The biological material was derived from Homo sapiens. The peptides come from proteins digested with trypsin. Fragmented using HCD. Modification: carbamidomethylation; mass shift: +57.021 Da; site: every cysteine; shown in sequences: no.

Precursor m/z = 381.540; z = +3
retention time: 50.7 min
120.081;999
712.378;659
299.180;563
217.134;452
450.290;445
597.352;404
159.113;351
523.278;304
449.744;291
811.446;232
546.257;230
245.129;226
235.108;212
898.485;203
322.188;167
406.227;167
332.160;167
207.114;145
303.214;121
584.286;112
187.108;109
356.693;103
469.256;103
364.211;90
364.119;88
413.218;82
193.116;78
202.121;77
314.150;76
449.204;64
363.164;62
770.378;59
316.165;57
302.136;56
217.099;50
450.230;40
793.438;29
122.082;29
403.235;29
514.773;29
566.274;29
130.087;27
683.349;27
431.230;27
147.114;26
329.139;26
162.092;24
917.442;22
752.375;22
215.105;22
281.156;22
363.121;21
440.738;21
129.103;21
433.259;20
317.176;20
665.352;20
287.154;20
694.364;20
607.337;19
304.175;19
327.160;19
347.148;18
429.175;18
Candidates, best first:
  PFSVDFFRK, 99%
Chemical formula: C56H79N13O13 | Explained intensity: 79% | Bond coverage: 7 of 8 | Protein's organism: Homo sapiens | Neutral mass: 1141.598 Da
Explained peaks:
F immonium	120.081
y1-H2O	129.103
y1-NH3	130.087
y1	147.114
int SV-CO	159.113
int SV	187.108
int FS-CO	207.114
int VD	215.105
int FS-H2O	217.099
a2	217.134
int FS	235.108
b2	245.129
y4^2	299.180
int SVD	302.136
y2	303.214
int FR	304.175
b3-H2O	314.150
b3	332.160
y5^2	356.693
a4	403.235
y6^2	406.227
b4-H2O	413.218
b4	431.230
y3-NH3	433.259
y7-H2O^2	440.738
int FSVD	449.204
y7^2	449.744
y8^2	523.278
b5	546.257
int DFFR	566.274
y4	597.352
y5-H2O	694.364
y5	712.378
y6-H2O	793.438
y6	811.446
y7	898.485